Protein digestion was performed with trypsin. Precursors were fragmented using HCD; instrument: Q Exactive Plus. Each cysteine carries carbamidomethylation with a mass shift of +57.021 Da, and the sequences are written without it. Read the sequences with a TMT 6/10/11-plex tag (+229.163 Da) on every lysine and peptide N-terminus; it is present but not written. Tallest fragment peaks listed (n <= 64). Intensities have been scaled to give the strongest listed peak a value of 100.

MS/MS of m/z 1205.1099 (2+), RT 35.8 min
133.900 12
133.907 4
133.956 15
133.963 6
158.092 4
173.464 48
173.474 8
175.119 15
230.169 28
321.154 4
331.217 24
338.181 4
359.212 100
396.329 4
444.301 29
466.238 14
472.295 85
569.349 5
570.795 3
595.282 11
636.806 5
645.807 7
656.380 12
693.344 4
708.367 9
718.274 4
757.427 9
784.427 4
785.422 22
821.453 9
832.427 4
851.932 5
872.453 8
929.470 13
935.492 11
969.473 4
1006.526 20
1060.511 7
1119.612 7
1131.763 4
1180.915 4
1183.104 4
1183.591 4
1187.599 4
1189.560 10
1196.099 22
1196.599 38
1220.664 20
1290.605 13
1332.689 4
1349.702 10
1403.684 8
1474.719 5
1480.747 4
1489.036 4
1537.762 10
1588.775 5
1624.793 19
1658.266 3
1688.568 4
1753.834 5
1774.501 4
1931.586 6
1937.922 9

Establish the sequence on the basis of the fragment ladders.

Precursor (2+) at m/z 1205.1099: neutral mass 2408.205 Da.

y ladder, read from the C-terminal end, beginning with water plus a proton (19.018):
y1 175.119: +156.101 = R
y2 338.181: +163.062 = Y
y3 466.238: +128.057 = Q
y4 595.282: +129.044 = E
y5 708.367: +113.085 = L/I
y6 821.453: +113.086 = L/I
y7 935.492: +114.039 = N
y8 1006.526: +71.034 = A
y9 1119.612: +113.086 = L/I
y10 1220.664: +101.052 = T
y11 1349.702: +129.038 = E
y12 1480.747: +131.045 = M
y13 1537.762: +57.015 = G
y14 1624.793: +87.031 = S
y15 1753.834: +129.041 = E
y17 1937.922: +184.088 = perhaps P + S (order unknown)
From the final y ion to the whole peptide (MH+): 471.29 = perhaps E + L/I, after taking off the terminal +229.16 (order unknown)

With a proton (1.007) as the starting point, the b ladder from the N-terminus reads:
b1 359.212: +358.205 = E with the terminal +229.16
b2 472.295: +113.083 = L/I
b3 569.349: +97.054 = P
b4 656.380: +87.031 = S
b5 785.422: +129.042 = E
b6 872.453: +87.031 = S
b7 929.470: +57.017 = G
b8 1060.511: +131.041 = M
b9 1189.560: +129.049 = E
b10 1290.605: +101.045 = T
b11 1403.684: +113.079 = L/I
b12 1474.719: +71.035 = A
b13 1588.775: +114.056 = N

It matches ELPSESGMETIANLIEQYR, which is 2408.210 Da by calculation. The masses do not tell L from I, so that choice is not read from the ladders.

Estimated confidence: 0.99
Labelled peaks: y1-NH3 (158.092), y1 (175.119), whole tag (230.169), y2-NH3 (321.154), a1 (331.217), y2 (338.181), b1 (359.212), a2 (444.301), y3 (466.238), b2 (472.295), b3 (569.349), y4 (595.282), b4 (656.380), y5 (708.367), a5 (757.427), b5 (785.422), y6 (821.453), b6 (872.453), b7 (929.470), y7 (935.492), y17++ (969.473), y8 (1006.526), b8 (1060.511), y9 (1119.612), b9 (1189.560), parent-H2O++ (1196.099), parent-NH3++ (1196.599), y10 (1220.664), b10 (1290.605), y11-NH3 (1332.689), y11 (1349.702), b11 (1403.684), b12 (1474.719), y12 (1480.747), y13 (1537.762), b13 (1588.775), y14 (1624.793), y15 (1753.834), y17 (1937.922)